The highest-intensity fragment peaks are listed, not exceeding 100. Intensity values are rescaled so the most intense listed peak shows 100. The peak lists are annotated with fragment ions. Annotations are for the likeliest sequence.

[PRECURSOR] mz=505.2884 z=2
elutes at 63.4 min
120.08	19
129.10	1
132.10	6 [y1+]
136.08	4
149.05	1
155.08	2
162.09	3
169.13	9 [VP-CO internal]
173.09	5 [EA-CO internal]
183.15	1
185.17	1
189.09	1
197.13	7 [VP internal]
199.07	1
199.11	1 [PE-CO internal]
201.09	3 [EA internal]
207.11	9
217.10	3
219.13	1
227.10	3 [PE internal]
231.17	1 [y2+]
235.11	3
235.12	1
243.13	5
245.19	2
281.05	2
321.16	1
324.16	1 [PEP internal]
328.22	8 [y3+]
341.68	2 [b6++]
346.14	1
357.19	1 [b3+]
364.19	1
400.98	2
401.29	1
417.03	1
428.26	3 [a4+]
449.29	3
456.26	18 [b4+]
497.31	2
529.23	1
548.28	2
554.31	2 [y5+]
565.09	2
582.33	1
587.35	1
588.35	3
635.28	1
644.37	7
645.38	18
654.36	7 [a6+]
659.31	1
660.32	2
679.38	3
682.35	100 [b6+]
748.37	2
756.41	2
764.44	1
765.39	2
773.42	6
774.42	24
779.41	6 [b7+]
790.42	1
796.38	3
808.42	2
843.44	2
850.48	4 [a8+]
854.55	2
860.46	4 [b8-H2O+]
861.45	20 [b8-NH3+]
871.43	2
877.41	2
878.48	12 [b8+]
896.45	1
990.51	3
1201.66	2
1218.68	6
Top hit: REAVPEPVL
Conf.: 99%
PTMs: none
Molecular formula: C45H76N12O14
Calculated monoisotopic mass: 1008.5604 Da
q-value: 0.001
Measured neutral mass: 1008.562 Da

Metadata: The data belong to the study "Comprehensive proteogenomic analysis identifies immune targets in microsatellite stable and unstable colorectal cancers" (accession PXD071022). The sample was prepared from Homo sapiens. Experimental condition: material: primary tumor tissue (colon); clinical group: colorectal adenocarcinoma; extract: HLA class I peptides (W6/32 immunoprecipitation). No protease digestion was performed before the peptides were measured. Acquired on Orbitrap Ascend.